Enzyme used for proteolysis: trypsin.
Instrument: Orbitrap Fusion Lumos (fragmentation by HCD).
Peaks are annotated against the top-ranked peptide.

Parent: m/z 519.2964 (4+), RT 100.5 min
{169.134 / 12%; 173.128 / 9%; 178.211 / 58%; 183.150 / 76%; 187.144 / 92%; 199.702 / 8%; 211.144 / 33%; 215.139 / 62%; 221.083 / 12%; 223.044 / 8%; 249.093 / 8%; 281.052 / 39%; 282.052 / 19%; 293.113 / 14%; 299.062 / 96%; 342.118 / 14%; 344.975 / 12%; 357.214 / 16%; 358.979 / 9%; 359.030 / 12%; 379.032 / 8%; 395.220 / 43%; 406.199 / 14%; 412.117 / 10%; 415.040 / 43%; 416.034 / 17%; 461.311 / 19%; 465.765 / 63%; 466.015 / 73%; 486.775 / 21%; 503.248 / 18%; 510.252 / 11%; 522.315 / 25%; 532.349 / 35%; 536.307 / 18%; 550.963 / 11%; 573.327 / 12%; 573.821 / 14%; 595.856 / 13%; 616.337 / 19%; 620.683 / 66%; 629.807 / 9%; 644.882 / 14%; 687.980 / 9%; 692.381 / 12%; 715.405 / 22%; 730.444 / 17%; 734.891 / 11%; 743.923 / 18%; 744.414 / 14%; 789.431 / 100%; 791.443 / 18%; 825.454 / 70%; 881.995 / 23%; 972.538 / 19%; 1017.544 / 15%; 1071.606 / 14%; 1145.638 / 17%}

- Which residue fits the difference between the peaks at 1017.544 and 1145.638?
  Subtraction gives 128.094, which matches the residue mass of lysine (K) (128.095).

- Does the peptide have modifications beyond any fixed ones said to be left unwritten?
  Yes. To report: carbamidomethylation on C13.

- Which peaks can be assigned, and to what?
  {"461.311": "y(4)", "532.349": "y(5)", "692.381": "y(6)", "789.431": "y(7)", "395.220": "y(7)++", "1017.544": "y(9)", "1145.638": "y(10)", "573.327": "y(10)++", "743.923": "y(13)++", "825.454": "y(14)++", "881.995": "y(15)++", "620.683": "y(16)+++", "465.765": "y(16)++++", "215.139": "b(2)", "972.538": "y(17)-NH3++", "187.144": "a(2)", "357.214": "int(VKE)", "406.199": "int(LYE)", "616.337": "int(PLYEL)", "715.405": "int(PLYELV)", "466.015": "y(16)++++ isotope"}

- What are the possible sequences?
  LTPLYELVKEVPC(+57.02)ASVKK
Estimated confidence: 99%